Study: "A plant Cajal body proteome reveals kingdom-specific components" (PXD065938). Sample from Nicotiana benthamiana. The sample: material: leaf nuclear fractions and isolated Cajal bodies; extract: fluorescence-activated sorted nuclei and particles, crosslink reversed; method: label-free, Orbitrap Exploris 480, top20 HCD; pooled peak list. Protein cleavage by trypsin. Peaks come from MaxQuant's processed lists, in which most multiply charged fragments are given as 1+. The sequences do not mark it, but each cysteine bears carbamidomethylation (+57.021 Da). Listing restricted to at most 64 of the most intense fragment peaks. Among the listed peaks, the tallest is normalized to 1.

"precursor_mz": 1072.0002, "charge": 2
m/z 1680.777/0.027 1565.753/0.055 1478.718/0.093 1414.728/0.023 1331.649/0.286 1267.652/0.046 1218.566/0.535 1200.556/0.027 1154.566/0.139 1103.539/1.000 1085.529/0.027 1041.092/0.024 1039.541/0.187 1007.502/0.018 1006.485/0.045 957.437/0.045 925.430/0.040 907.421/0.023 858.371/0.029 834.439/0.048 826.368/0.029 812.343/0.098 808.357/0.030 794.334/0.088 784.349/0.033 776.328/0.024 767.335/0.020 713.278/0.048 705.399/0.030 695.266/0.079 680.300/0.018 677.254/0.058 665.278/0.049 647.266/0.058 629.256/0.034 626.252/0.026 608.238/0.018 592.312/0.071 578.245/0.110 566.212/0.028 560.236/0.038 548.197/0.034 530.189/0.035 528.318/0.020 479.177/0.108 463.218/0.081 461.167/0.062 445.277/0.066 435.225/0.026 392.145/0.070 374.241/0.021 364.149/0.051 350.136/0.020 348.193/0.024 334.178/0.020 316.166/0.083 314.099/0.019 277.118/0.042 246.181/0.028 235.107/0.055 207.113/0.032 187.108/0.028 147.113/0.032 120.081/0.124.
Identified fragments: y10 = 1103.539, y11 = 1218.566, y12 = 1331.649, y10-64 = 1039.541, y11-64 = 1154.566, immonium F = 120.081, b5 = 578.245, int(SFED) = 479.177, b7 = 812.343, y13 = 1478.718, b7-18 = 794.334, b3-18 = 316.166, b4 = 463.218, y5 = 592.312, int(FED) = 392.145, y4 = 445.277, b6-18 = 647.266, int(SF) = 235.107, y14 = 1565.753, int(SFE) = 364.149, b6 = 665.278, y7 = 834.439, y12-64 = 1267.652, y9 = 1006.485, int(FE) = 277.118, b8 = 925.430, b5-18 = 560.236, a7 = 784.349, y1 = 147.113, int(SF-28) = 207.113, y6 = 705.399, b2 = 187.108, y2 = 246.181, y10-18 = 1085.529, y15 = 1680.777, y11-18 = 1200.556, a4 = 435.225, int(SFI) = 348.193, y13-64 = 1414.728, b8-18 = 907.421, y3 = 374.241, b3 = 334.178, int(DSF) = 350.136, y5-64 = 528.318
Match: VSFEDSFIDPGDEIM[+15.9949]AQVK
Reliability: 99%
Modified residues: oxidation on M15; Chemical formula: C94H143N21O34S; Monoisotopic mass: 2141.9827 Da; Precursor error: +1.5 ppm; Cleavages seen: 16 of 18; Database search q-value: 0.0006; Protein match: Nucleolin isoform X1 (LOC107804749, A0A1S4B5E0); Protein positions: 367-385; Neutral mass: 2141.986 Da; Stretches of unproven order: V1-S2, G11-D12